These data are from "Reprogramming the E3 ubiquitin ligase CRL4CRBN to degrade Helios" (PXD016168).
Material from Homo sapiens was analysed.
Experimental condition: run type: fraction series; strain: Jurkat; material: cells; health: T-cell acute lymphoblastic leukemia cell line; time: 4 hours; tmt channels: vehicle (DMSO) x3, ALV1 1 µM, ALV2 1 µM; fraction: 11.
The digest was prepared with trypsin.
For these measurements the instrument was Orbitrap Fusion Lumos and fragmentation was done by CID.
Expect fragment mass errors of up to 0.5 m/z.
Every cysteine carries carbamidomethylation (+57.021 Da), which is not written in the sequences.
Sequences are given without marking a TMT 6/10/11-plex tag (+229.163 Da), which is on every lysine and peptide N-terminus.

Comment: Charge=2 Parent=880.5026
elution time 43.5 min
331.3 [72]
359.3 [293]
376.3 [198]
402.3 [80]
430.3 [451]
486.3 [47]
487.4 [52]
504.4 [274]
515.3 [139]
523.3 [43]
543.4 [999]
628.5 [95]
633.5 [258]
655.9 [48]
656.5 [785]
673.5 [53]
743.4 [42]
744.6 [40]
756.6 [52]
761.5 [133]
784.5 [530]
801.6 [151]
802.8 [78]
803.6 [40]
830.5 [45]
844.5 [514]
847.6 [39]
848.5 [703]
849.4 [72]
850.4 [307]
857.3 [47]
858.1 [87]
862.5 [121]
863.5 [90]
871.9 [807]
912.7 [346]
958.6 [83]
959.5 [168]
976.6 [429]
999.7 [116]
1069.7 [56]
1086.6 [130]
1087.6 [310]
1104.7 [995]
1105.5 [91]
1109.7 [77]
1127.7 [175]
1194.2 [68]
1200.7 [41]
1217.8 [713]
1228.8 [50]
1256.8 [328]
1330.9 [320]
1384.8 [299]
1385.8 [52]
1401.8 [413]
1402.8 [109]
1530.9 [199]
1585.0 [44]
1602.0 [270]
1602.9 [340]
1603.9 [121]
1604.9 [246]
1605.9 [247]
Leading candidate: EALIQQSQEQK (99%)
Theoretical neutral mass: 1758.9882 Da; Precursor neutral mass: 1758.991 Da
Annotation: a1 (331.3), b1 (359.3), y1 (376.3), a2 (402.3), b2 (430.3), y2-H2O (486.3), y2-NH3 (487.4), y2 (504.4), a3 (515.3), b3 (543.4), a4 (628.5), y3 (633.5), b4 (656.5), y4-H2O (743.4), a5 (756.6), y4 (761.5), b5 (784.5), y5-H2O (830.5), y5 (848.5), y5 isotope (849.4), precursor-H2O^2 (871.9), b6 (912.7), y6-H2O (958.6), y6-NH3 (959.5), y6 (976.6), b7 (999.7), y7-H2O (1086.6), y7-NH3 (1087.6), y7 (1104.7), y7 isotope (1105.5), b8-H2O (1109.7), b8 (1127.7), y8-NH3 (1200.7), y8 (1217.8), a9 (1228.8), b9 (1256.8), y9 (1330.9), b10 (1384.8), b10 isotope (1385.8), y10 (1401.8), y10 isotope (1402.8)